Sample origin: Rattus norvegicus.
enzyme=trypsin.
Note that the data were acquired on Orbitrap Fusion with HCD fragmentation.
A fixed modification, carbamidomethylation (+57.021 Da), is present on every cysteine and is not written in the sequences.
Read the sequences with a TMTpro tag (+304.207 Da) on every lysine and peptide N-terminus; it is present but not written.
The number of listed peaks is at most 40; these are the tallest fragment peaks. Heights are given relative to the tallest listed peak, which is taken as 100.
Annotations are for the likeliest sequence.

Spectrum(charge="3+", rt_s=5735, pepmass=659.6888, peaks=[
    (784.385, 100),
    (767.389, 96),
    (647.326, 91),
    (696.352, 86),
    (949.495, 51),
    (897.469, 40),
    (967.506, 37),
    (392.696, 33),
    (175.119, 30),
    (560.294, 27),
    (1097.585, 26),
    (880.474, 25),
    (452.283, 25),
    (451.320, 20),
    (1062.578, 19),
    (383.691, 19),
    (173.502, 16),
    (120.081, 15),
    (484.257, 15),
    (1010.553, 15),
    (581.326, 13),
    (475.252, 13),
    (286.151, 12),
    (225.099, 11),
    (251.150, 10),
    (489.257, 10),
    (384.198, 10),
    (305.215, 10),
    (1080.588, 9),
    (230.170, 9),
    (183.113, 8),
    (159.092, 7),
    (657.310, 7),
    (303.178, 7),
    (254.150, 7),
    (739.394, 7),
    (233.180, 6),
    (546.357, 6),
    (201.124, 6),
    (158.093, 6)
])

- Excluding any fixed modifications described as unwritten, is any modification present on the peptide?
  No, none.

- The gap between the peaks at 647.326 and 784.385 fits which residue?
  The gap equals 137.059 and corresponds to histidine (H), which has a residue mass of 137.059.

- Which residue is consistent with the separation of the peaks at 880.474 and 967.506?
  It works out to 87.032, which fits serine (S) (residue mass 87.032).

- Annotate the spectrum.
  {"175.119": "y1 +R", "303.178": "y2 +Q", "489.257": "y3 +W", "560.294": "y4 +A", "647.326": "y5 +S", "784.385": "y6 +H", "392.696": "y6++", "897.469": "y7 +I", "1010.553": "y8 +L", "1097.585": "y9 +S", "452.283": "b1 +F", "581.326": "b2 +E", "696.352": "b3 +D", "767.389": "b4 +A", "880.474": "b5 +L", "967.506": "b6 +S", "1080.588": "b7 +L", "158.093": "y1-NH3", "286.151": "y2-NH3", "383.691": "y6-H2O++", "949.495": "b6-H2O", "1062.578": "b7-H2O", "739.394": "a4", "183.113": "internal LS-H2O", "201.124": "internal LS", "225.099": "internal HS", "251.150": "internal IH", "120.081": "Imm-F", "159.092": "Imm-W", "305.215": "intact tag"}

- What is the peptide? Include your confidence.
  {"FEDALSLIHSAWQR": "confident, 99%"}

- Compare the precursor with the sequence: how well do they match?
  Theoretical m/z 659.6886; mass error +0.3 ppm.

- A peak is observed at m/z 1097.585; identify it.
  The peak at m/z 1097.585 is y9: the last 9 residues (SLIHSAWQR), charge 1+.

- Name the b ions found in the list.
  b1, b2, b3, b4, b5, b6 and b7.